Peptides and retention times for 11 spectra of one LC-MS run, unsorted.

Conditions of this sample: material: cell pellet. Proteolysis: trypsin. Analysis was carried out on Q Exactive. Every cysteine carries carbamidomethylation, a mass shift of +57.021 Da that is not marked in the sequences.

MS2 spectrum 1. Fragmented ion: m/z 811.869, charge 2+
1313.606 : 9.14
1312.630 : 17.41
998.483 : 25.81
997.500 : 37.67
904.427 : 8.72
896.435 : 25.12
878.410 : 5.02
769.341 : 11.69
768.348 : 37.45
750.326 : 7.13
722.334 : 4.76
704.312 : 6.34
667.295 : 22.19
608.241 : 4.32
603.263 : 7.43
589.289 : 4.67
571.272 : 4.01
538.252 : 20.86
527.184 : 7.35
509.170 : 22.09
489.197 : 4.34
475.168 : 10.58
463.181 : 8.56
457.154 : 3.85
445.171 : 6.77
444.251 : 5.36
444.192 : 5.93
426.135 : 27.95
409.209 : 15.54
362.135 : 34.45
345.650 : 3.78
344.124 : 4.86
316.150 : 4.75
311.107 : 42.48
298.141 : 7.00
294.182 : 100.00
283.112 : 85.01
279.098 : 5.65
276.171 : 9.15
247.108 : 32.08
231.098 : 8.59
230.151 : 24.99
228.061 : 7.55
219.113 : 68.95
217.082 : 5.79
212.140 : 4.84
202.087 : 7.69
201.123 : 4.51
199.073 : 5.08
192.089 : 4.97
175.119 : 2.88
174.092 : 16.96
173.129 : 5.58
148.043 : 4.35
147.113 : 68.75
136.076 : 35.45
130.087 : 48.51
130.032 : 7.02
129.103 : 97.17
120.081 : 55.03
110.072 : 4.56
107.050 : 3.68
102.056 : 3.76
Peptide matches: {"M(ox)YDTVTKTEEDFK": "99%"}
Marked peaks: 147.113: y1; 294.182: y2; 409.209: y3; 538.252: y4; 667.295: y5; 768.348: y6; 896.435: y7; 1312.630: y11; 311.107: b2; 426.135: b3; 527.184: b4; 129.103: y1-H2O; 130.087: y1-NH3; 276.171: y2-H2O; 750.326: y6-H2O; 247.108: b2-CH4SO; 362.135: b3-CH4SO; 463.181: b4-CH4SO; 509.170: b4-H2O; 608.241: b5-H2O; 283.112: a2; 173.129: int. TV-CO; 199.073: int. DT-H2O; 201.123: int. TV; 212.140: int. TK-H2O; 217.082: int. DT; 230.151: int. TK; 231.098: int. TE; 279.098: int. YD; 298.141: int. DTV-H2O; 316.150: int. DTV; 475.168: int. TEED; 102.056: imm(E); 120.081: imm(F); 136.076: imm(Y)
RT: 33.8 min

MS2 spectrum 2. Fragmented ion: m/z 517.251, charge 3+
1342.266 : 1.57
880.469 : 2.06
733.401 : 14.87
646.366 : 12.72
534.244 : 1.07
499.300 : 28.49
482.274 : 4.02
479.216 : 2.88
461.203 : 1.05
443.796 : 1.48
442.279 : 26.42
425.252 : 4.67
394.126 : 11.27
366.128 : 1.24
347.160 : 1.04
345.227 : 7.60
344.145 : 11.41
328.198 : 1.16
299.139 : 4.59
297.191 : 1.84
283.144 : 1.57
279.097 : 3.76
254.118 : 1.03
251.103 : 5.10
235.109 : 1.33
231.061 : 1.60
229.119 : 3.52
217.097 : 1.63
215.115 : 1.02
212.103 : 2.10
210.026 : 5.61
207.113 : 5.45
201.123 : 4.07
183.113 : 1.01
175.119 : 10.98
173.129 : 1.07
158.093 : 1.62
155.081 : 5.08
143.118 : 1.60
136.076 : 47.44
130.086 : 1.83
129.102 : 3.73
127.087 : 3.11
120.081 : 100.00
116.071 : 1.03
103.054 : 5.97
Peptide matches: {"IDDYYFSFGPGLR": "99%"}
Marked peaks: 175.119: y1; 345.227: y3; 442.279: y4; 499.300: y5; 646.366: y6; 733.401: y7; 880.469: y8; 229.119: b2; 344.145: b3; 158.093: y1-NH3; 328.198: y3-NH3; 425.252: y4-NH3; 482.274: y5-NH3; 201.123: a2; 127.087: int. GP-CO; 155.081: int. GP; 207.113: int. FS-CO; 212.103: int. GPG; 217.097: int. FS-H2O; 231.061: int. DD; 235.109: int. FS; 251.103: int. DY-CO; 279.097: int. DY; 394.126: int. DDY; 120.081: imm(F); 136.076: imm(Y)
RT: 66.8 min

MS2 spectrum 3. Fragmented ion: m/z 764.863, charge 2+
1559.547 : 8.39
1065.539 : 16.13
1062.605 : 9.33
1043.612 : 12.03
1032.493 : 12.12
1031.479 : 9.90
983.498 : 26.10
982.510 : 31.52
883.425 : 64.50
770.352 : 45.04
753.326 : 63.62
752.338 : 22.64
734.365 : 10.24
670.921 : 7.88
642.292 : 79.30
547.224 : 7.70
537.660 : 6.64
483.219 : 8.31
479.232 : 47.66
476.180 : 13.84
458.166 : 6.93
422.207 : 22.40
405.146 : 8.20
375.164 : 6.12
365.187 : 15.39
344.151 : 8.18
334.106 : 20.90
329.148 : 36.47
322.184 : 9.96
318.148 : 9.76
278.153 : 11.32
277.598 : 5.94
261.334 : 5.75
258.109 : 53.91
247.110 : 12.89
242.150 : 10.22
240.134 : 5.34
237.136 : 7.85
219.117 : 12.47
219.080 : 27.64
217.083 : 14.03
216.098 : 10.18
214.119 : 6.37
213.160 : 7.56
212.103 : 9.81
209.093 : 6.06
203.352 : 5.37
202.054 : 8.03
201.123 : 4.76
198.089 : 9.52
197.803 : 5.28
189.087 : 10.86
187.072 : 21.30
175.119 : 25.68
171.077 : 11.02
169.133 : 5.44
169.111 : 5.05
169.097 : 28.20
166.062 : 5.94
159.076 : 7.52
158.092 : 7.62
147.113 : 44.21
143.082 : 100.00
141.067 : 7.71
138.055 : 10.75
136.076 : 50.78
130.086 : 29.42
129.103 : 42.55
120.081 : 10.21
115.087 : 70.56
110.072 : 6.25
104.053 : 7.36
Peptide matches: {"AAADAM(ox)VIQYGGSMK": "98%"}
Marked peaks: 147.113: y1; 278.153: y2; 365.187: y3; 422.207: y4; 479.232: y5; 642.292: y6; 770.352: y7; 883.425: y8; 982.510: y9; 143.082: b2; 214.119: b3; 329.148: b4; 547.224: b6; 129.103: y1-H2O; 130.086: y1-NH3; 752.338: y7-H2O; 753.326: y7-NH3; 1065.539: y10-CH4SO; 483.219: b6-CH4SO; 1032.493: b10-H2O; 115.087: a2; 159.076: int. AD-CO; 187.072: int. AD; 213.160: int. VI; 219.080: int. AM(ox); 219.117: int. M(ox)V-CO; 242.150: int. IQ; 247.110: int. M(ox)V; 258.109: int. AAD; 318.148: int. AM(ox)V; 334.106: int. DAM(ox); 405.146: int. ADAM(ox); 104.053: imm(M); 136.076: imm(Y)
RT: 39.6 min

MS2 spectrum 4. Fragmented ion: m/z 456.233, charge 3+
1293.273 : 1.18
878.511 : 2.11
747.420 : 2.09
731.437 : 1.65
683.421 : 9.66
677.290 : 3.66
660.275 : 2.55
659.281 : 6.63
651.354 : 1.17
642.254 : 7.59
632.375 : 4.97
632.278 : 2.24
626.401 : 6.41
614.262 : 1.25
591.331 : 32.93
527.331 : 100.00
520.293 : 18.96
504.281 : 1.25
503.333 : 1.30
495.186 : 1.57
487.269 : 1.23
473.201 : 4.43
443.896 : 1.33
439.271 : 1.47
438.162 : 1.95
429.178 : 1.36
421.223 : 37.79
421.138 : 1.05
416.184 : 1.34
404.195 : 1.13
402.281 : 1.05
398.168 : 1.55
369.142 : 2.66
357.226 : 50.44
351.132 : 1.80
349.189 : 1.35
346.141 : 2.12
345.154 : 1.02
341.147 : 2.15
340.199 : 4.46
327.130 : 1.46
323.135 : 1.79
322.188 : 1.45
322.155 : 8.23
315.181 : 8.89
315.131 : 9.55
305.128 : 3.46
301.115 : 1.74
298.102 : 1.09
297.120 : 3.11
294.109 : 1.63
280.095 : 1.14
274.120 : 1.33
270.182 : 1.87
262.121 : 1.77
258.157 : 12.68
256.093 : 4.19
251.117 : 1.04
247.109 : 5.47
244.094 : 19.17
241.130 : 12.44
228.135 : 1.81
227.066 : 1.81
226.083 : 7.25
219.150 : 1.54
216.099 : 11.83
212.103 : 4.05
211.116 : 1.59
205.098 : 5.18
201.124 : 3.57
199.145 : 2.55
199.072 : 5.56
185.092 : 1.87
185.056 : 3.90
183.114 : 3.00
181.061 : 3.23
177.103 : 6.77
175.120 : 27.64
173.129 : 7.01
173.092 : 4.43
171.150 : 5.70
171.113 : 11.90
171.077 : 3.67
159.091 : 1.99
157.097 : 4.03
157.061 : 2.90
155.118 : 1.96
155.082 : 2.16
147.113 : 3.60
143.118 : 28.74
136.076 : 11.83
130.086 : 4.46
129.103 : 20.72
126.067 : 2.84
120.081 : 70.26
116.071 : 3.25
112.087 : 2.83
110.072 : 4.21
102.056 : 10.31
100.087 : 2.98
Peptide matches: {"NEATGFGVAVVM(ox)R": "99%"}
Marked peaks: 175.120: y1; 322.155: y2; 421.223: y3; 211.116: y3++; 520.293: y4; 591.331: y5; 747.420: y7; 244.094: b2; 315.131: b3; 416.184: b4; 473.201: b5; 677.290: b7; 258.157: y2-CH4SO; 305.128: y2-NH3; 357.226: y3-CH4SO; 404.195: y3-NH3; 527.331: y5-CH4SO; 626.401: y6-CH4SO; 683.421: y7-CH4SO; 226.083: b2-H2O; 227.066: b2-NH3; 297.120: b3-H2O; 298.102: b3-NH3; 398.168: b4-H2O; 659.281: b7-H2O; 216.099: a2; 228.135: int. GVA; 262.121: int. GFG; 270.182: int. VAV; 102.056: imm(E); 112.087: imm(R-NH3); 120.081: imm(F)
RT: 43.2 min

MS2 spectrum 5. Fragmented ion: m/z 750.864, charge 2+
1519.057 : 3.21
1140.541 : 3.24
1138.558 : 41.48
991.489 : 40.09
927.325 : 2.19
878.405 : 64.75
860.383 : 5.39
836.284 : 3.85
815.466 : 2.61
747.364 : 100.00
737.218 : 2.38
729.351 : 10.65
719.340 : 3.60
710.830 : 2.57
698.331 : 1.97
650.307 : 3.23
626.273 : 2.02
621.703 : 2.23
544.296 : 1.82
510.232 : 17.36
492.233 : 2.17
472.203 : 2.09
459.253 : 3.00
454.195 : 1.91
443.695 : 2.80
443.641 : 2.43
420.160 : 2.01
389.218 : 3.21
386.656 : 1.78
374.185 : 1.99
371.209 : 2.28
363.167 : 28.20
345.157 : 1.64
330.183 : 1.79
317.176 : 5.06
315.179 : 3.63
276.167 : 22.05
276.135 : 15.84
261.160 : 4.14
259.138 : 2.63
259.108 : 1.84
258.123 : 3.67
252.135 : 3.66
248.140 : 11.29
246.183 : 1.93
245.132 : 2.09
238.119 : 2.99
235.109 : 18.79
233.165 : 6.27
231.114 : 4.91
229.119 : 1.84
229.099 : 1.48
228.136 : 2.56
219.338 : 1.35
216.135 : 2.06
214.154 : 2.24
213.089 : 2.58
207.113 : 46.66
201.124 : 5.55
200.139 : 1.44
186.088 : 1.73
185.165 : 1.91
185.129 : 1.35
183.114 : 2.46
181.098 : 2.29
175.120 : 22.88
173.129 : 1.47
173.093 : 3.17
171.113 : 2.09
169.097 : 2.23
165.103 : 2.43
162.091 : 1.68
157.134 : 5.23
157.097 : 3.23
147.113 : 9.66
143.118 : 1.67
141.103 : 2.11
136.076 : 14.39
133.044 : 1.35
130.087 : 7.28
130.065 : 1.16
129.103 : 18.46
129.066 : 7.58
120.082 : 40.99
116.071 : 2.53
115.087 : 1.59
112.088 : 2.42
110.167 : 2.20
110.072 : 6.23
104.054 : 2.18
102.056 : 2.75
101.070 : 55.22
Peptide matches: {"SFQFIMPSASETR": "99%"}
Marked peaks: 175.120: y1; 276.167: y2; 650.307: y6; 747.364: y7; 374.185: y7++; 878.405: y8; 991.489: y9; 1138.558: y10; 235.109: b2; 363.167: b3; 510.232: b4; 259.138: y2-NH3; 729.351: y7-H2O; 345.157: b3-H2O; 207.113: a2; 229.099: int. MP; 233.165: int. FI-CO; 245.132: int. IM; 248.140: int. FQ-CO; 261.160: int. FI; 276.135: int. FQ; 389.218: int. QFI; 472.203: int. PSASE; 101.070: imm(Q); 102.056: imm(E); 104.054: imm(M); 112.088: imm(R-NH3); 120.082: imm(F)
RT: 56.7 min

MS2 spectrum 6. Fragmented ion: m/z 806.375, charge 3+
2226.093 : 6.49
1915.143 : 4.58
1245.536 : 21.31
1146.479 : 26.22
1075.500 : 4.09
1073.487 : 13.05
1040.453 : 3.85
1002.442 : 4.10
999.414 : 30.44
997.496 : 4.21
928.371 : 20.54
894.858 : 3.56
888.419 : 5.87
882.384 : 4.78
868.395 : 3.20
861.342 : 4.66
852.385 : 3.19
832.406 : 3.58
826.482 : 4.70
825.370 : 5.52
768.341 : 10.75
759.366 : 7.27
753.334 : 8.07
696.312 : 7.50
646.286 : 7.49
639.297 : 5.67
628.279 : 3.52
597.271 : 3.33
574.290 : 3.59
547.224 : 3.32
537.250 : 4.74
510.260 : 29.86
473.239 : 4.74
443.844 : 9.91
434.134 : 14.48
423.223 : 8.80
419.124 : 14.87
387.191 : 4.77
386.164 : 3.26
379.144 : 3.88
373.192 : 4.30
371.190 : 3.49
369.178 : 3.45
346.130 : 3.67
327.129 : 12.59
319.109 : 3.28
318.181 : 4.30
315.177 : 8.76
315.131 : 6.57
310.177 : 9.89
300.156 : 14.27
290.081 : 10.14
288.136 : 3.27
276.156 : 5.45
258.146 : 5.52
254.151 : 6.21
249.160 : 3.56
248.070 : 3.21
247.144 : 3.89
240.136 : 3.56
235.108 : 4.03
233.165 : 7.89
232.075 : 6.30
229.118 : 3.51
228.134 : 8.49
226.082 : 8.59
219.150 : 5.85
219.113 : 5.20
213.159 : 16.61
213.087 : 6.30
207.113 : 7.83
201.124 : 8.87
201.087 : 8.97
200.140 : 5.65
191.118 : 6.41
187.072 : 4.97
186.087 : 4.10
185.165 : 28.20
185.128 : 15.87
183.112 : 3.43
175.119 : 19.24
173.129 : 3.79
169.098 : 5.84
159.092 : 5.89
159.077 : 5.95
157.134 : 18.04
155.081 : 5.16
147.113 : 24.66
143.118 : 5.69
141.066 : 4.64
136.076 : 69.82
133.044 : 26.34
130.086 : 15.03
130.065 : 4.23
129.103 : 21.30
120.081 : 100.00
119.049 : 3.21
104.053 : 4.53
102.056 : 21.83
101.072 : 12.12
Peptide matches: {"VLCSADLENAVVFACEESFEK": "99%"}
Marked peaks: 147.113: y1; 276.156: y2; 423.223: y3; 510.260: y4; 639.297: y5; 768.341: y6; 928.371: y7; 999.414: y8; 1146.479: y9; 1245.536: y10; 213.159: b2; 373.192: b3; 646.286: b6; 759.366: b7; 888.419: b8; 1002.442: b9; 1073.487: b10; 129.103: y1-H2O; 130.086: y1-NH3; 258.146: y2-H2O; 628.279: b6-H2O; 185.165: a2; 315.131: int. ENA; 318.181: int. VFA; 319.109: int. CSA; 379.144: int. FAC; 419.124: int. CEE; 434.134: int. CSAD; 102.056: imm(E); 120.081: imm(F); 133.044: imm(C(cam))
Probable co-eluting peptide: ALDAQPDNPAYLDSLAWTYYK (3+), giving 185.128: b2; 300.156: b3; 310.177: y2; 371.190: b4; 473.239: y3; 574.290: y4; 825.370: b8
RT: 71.3 min

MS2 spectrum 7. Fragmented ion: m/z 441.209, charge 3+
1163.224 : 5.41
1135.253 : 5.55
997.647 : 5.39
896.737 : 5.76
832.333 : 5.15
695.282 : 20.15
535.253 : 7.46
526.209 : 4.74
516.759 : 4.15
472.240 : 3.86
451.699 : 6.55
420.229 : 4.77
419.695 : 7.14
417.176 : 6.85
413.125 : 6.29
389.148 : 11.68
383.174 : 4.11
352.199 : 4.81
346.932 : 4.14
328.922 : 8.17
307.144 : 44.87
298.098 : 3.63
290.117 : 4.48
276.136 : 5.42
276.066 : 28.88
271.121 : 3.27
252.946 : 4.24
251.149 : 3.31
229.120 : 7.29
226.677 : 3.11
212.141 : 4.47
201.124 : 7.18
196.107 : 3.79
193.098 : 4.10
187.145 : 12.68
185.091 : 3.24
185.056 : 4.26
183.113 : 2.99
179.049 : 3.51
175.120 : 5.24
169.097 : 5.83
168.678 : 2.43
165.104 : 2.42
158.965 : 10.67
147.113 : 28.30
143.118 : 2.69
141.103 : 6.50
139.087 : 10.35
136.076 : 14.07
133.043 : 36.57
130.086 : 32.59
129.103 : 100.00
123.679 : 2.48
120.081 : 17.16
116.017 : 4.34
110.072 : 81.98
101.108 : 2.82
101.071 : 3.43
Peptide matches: {"M(ox)KTLHCDICK": "99%"}
Marked peaks: 147.113: y1; 307.144: y2; 420.229: y3; 535.253: y4; 695.282: y5; 832.333: y6; 276.136: b2; 451.699: b7++; 129.103: y1-H2O; 130.086: y1-NH3; 290.117: y2-NH3; 212.141: b2-CH4SO; 352.199: int. TLH; 389.148: int. CDI; 413.125: int. HCD; 526.209: int. LHCD; 101.108: imm(K); 110.072: imm(H); 133.043: imm(C(cam))
RT: 17.3 min

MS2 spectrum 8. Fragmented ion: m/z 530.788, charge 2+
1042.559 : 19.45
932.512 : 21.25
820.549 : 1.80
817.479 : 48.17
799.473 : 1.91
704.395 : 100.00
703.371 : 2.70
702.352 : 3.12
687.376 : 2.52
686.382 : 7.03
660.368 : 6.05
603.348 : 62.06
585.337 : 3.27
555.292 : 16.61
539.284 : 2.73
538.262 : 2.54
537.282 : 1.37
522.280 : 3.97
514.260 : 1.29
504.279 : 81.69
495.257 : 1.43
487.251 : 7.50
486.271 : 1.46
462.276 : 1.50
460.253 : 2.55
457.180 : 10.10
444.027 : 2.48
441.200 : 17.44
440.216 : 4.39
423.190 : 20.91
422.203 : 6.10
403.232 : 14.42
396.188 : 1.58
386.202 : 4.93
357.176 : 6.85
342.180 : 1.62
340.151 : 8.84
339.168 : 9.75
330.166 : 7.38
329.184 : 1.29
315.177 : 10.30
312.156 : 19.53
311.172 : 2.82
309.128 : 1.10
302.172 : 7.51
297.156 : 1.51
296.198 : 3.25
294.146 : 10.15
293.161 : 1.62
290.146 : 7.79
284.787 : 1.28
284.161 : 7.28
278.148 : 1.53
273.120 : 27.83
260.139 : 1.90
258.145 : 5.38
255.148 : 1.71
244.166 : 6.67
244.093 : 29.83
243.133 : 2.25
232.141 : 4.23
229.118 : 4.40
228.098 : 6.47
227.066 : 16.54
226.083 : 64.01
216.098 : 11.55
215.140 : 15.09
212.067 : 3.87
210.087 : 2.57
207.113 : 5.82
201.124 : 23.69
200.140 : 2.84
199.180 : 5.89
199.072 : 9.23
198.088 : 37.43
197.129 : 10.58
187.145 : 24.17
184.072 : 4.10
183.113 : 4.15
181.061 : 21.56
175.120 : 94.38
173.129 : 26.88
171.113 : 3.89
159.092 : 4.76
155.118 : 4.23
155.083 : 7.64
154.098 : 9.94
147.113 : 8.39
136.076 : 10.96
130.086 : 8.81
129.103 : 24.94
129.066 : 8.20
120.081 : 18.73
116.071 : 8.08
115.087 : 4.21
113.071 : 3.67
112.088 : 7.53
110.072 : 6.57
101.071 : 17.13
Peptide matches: {"QDITVTIDR": "99%"}
Marked peaks: 175.120: y1; 290.146: y2; 403.232: y3; 504.279: y4; 603.348: y5; 302.172: y5++; 704.395: y6; 817.479: y7; 932.512: y8; 244.093: b2; 357.176: b3; 273.120: y2-NH3; 386.202: y3-NH3; 486.271: y4-H2O; 487.251: y4-NH3; 585.337: y5-H2O; 686.382: y6-H2O; 687.376: y6-NH3; 799.473: y7-H2O; 226.083: b2-H2O; 227.066: b2-NH3; 339.168: b3-H2O; 340.151: b3-NH3; 440.216: b4-H2O; 441.200: b4-NH3; 539.284: b5-H2O; 101.071: a1; 216.098: a2; 329.184: a3; 522.280: prec-NH3++; 173.129: int. TV-CO; 183.113: int. TV-H2O; 187.145: int. IT-CO; 197.129: int. IT-H2O; 201.124: int. TV; 215.140: int. IT; 229.118: int. DI; 312.156: int. DIT-H2O; 330.166: int. DIT; 112.088: imm(R-NH3)
RT: 37.8 min

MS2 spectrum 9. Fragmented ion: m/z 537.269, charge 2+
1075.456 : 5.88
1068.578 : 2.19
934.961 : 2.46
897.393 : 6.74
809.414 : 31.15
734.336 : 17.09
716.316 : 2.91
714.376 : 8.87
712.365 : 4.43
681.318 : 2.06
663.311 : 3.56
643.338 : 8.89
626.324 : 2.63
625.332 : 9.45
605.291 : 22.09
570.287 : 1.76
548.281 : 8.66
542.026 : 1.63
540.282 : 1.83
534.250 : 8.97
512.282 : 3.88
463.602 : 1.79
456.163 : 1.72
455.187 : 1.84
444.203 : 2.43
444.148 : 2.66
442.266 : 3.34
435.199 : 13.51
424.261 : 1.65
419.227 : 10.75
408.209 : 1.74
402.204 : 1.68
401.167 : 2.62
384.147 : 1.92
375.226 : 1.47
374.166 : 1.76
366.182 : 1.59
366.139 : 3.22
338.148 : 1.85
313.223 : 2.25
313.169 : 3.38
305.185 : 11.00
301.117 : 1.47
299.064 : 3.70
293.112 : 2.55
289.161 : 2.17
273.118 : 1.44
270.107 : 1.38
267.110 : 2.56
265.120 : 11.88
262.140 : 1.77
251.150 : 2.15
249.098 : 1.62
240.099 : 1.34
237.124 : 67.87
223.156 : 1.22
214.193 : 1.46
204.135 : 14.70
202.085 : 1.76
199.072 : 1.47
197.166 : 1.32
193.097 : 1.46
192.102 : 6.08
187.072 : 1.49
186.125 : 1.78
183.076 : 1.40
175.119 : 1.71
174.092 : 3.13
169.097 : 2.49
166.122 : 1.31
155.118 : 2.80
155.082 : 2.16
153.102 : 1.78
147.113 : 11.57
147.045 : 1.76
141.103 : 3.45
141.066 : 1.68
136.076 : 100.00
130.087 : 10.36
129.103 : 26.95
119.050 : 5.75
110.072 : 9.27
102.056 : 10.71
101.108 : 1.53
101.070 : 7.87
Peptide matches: {"TYPAEHIDK": "99%"}
Marked peaks: 147.113: y1; 262.140: y2; 375.226: y3; 512.282: y4; 712.365: y6; 809.414: y7; 265.120: b2; 129.103: y1-H2O; 130.087: y1-NH3; 237.124: a2; 141.103: int. PA-CO; 169.097: int. PA; 223.156: int. HI-CO; 249.098: int. EH-H2O; 251.150: int. HI; 267.110: int. EH; 338.148: int. AEH; 435.199: int. PAEH; 548.281: int. PAEHI; 663.311: int. PAEHID; 101.108: imm(K); 102.056: imm(E); 110.072: imm(H); 136.076: imm(Y)
Probable co-eluting peptide: KLAENSAYEADNTGK (3+), giving 204.135: y2; 305.185: y3; 313.223: b3; 419.227: y4; 442.266: b4; 534.250: y5; 605.291: y6; 643.338: b6; 714.376: b7; 734.336: y7; 897.393: y8
RT: 20.5 min

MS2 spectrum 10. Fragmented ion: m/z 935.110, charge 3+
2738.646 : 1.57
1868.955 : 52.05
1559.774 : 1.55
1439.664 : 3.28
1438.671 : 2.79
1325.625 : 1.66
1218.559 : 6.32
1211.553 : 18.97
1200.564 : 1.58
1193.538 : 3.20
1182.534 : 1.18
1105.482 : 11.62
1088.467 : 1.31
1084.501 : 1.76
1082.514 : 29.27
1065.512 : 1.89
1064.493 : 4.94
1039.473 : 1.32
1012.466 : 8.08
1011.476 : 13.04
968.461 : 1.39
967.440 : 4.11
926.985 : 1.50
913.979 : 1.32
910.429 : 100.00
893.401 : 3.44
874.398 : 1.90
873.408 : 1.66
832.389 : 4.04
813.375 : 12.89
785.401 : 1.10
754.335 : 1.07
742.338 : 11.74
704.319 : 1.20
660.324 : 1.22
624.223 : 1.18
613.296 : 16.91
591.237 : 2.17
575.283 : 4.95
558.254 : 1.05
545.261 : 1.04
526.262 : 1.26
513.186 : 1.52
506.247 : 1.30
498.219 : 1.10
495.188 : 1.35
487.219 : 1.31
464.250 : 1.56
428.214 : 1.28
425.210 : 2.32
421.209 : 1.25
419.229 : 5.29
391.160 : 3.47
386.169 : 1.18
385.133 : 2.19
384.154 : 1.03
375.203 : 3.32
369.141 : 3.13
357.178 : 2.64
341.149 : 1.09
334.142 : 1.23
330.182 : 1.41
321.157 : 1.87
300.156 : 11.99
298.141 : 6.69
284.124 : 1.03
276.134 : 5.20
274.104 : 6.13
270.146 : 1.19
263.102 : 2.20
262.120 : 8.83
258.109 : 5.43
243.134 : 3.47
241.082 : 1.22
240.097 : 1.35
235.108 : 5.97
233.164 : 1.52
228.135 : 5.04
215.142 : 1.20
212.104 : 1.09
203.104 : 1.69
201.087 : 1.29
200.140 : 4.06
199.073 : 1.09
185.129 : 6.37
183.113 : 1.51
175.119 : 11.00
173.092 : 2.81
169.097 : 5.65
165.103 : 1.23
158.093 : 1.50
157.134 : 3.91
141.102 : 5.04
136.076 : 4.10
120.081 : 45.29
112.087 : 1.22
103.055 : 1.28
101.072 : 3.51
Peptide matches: {"LADFQEQTGDLFNLEATPAESTSYR": "99%"}
Marked peaks: 175.119: y1; 425.210: y3; 526.262: y4; 613.296: y5; 742.338: y6; 813.375: y7; 910.429: y8; 1011.476: y9; 506.247: y9++; 1082.514: y10; 1211.553: y11; 1438.671: y13; 185.129: b2; 300.156: b3; 575.283: b5; 704.319: b6; 832.389: b7; 1105.482: b10; 1218.559: b11; 158.093: y1-NH3; 321.157: y2-NH3; 893.401: y8-NH3; 1064.493: y10-H2O; 1193.538: y11-H2O; 558.254: b5-NH3; 1200.564: b11-H2O; 157.134: a2; 141.102: int. PA-CO; 169.097: int. PA; 173.092: int. AT; 200.140: int. NL-CO; 201.087: int. EA; 215.142: int. LE-CO; 228.135: int. NL; 235.108: int. DF-CO; 240.097: int. QE-H2O; 243.134: int. LE; 258.109: int. QE; 262.120: int. FN; 263.102: int. DF; 270.146: int. ATP; 274.104: int. TGD; 276.134: int. FQ; 298.141: int. PAE; 334.142: int. ADF; 357.178: int. NLE; 375.203: int. LFN; 386.169: int. QEQ; 391.160: int. DFQ; 428.214: int. NLEA; 487.219: int. QEQT; 101.072: imm(Q); 112.087: imm(R-NH3); 120.081: imm(F); 136.076: imm(Y); 1439.664: y13 13C
RT: 68.0 min

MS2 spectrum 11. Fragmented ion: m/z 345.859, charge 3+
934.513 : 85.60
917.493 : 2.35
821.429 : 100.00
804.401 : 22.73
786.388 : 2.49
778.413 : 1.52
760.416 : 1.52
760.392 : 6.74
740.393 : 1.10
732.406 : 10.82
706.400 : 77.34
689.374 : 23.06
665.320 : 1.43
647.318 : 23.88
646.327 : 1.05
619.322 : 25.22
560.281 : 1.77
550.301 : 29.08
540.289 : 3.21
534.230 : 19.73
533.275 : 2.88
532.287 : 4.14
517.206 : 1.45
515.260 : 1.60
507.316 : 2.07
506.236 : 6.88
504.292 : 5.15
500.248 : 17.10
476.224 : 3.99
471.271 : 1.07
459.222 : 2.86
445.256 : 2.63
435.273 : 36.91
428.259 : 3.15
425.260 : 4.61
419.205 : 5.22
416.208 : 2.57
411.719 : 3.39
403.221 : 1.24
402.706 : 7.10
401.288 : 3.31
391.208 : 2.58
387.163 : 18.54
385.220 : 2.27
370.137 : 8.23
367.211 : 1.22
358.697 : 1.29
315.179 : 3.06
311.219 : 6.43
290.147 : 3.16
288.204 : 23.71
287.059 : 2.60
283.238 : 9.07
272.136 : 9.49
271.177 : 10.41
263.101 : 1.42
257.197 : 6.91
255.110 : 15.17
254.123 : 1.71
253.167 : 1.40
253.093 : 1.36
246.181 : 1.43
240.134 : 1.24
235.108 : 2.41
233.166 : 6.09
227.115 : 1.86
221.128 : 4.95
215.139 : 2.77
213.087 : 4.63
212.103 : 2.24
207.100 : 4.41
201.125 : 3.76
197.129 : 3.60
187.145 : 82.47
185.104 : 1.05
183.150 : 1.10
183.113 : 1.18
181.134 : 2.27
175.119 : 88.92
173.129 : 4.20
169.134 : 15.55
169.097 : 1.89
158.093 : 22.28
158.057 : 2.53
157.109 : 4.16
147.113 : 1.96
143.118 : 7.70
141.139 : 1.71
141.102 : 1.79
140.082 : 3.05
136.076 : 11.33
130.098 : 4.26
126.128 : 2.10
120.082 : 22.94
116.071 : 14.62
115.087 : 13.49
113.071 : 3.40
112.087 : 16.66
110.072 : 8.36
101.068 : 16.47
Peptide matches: {"TLDRDFIR": "99%"}
Marked peaks: 175.119: y1; 288.204: y2; 435.273: y3; 550.301: y4; 706.400: y5; 821.429: y6; 934.513: y7; 215.139: b2; 157.109: y1-H2O; 158.093: y1-NH3; 271.177: y2-NH3; 532.287: y4-H2O; 533.275: y4-NH3; 689.374: y5-NH3; 804.401: y6-NH3; 402.706: y6-NH3++; 917.493: y7-NH3; 197.129: b2-H2O; 187.145: a2; 235.108: int. DF-CO; 263.101: int. DF; 272.136: int. DR; 385.220: int. LDR; 387.163: int. DRD; 419.205: int. RDF; 500.248: int. LDRD; 534.230: int. DRDF; 112.087: imm(R-NH3); 120.082: imm(F)
RT: 32.4 min